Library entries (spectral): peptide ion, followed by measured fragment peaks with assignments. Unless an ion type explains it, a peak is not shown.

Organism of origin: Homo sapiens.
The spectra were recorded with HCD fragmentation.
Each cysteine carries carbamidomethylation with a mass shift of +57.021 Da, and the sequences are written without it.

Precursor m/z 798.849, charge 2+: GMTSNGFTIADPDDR
502.225/100% = y4
175.119/46% = y1
290.146/44% = y2
902.421/42% = y8
688.286/34% = y6
801.374/27% = y7
790.338/20% = precursor-NH3^2
617.249/19% = y5
120.081/17% = immonium F
1106.494/17% = y10
531.184/14% = b6-NH3
189.068/13% = b2
290.115/7% = b3
1307.547/7% = b13
1220.547/6% = y11
171.076/6% = TS-H2O internal
1175.506/6% = b12-NH3
1290.582/5% = y12-NH3
1289.592/5% = y12-H2O
215.139/4% = TI internal
189.085/4% = TS internal
Certainty: high